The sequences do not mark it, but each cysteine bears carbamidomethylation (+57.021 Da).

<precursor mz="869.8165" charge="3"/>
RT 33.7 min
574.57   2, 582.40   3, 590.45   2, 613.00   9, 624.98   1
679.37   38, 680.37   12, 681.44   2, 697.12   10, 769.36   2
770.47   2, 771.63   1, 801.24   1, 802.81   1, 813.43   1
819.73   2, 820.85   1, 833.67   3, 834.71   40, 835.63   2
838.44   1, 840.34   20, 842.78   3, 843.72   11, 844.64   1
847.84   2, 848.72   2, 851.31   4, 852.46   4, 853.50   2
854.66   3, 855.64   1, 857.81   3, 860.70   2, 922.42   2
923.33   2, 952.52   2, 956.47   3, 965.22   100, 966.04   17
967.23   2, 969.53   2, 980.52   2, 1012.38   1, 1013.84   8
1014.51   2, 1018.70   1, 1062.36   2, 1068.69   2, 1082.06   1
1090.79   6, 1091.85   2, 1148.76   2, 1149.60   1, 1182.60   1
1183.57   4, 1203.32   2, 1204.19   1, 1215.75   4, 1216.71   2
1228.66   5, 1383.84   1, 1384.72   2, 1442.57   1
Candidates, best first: {"KLSGGQVVEAVRPAPPVGWPPGPQLA": "confident"}
Elemental formula: C120H191N33O32
Monoisotopic mass: 2606.4333 Da
Mass error: -2.2 ppm
Bonds covered: 9 of 25
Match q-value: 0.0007
Taxon: Mycobacterium tuberculosis
Observed mass: 2606.428 Da
Residues whose order the peaks leave open: K1-L2, S3-V11, P13-A14, P15-V17, G18-W19, P21-G22, P23-L25
Fragment assignments: b19 2+ = 965.22, b17-H2O 2+ = 834.71, y7 = 679.37, b25 3+ = 840.34, y7 13C = 680.37, b17 2+ = 843.72, b14 2+ = 697.12, b12 2+ = 613.00, b20 2+ = 1013.84, b22 2+ = 1090.79, y24 2+ = 1183.57, y12 = 1215.75, y6 = 582.40, y9 = 922.42, y15 2+ = 770.47, b10-NH3 = 952.52, y12 13C = 1216.71, y9 13C = 923.33

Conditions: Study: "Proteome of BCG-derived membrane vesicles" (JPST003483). This sample is of Mycobacterium tuberculosis variant bovis BCG origin. Conditions of this sample: strain: BCG; material: membrane vesicles; extract: SDS-PAGE in-gel tryptic digest. Enzymatic digestion was performed using trypsin. Acquisition was done on LTQ Orbitrap Velos Pro. Fragments were measured at unit resolution, so match them within 0.5 m/z.